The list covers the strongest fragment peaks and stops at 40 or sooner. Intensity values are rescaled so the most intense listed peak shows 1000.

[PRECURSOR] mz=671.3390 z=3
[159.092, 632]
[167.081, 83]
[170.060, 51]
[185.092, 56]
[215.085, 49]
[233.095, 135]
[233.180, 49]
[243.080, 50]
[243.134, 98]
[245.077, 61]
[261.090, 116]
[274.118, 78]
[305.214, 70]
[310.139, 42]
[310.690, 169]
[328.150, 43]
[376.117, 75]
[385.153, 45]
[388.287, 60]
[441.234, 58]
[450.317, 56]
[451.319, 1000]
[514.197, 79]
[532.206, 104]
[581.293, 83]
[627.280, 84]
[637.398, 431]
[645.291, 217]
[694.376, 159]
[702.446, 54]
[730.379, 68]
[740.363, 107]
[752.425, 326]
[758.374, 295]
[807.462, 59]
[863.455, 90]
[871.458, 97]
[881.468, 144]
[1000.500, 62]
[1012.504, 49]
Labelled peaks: 451.319 = y1, 637.398 = y2, 752.425 = y3, 881.468 = y4, 441.234 = y4²⁺, 1012.504 = y5, 532.206 = b5, 645.291 = b6, 758.374 = b7, 871.458 = b8, 1000.500 = b9, 310.690 = y2-NH3²⁺, 863.455 = y4-H2O, 385.153 = b4-H2O, 514.197 = b5-H2O, 581.293 = b6-CH4SO, 627.280 = b6-H2O, 694.376 = b7-CH4SO, 740.363 = b7-H2O, 807.462 = b8-CH4SO, 274.118 = a3, 730.379 = a7, 233.095 = internal EM-CO, 243.080 = internal EM-H2O, 243.134 = internal EL, 245.077 = internal ED, 261.090 = internal EM, 310.139 = internal PTE-H2O, 328.150 = internal PTE, 376.117 = internal MED, 159.092 = imm(W), 305.214 = tag ion
Match: M(ox)GPTELLIEMEDWK(tmtpro)
Confidence: 0.75
Other contenders: MGP(ox)TELLIEMEDWK(tmtpro) (0.20)
These differ only in where the modification sits.
From protein: Fibrinogen beta chain (FGB, P02675)
Protein positions: 335-348
Taxon: Homo sapiens
Observed mass: 2010.995 Da

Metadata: The sample was obtained from Homo sapiens. Proteolytic enzyme: trypsin. Fragment spectra were generated by HCD and measured on Orbitrap Exploris 480.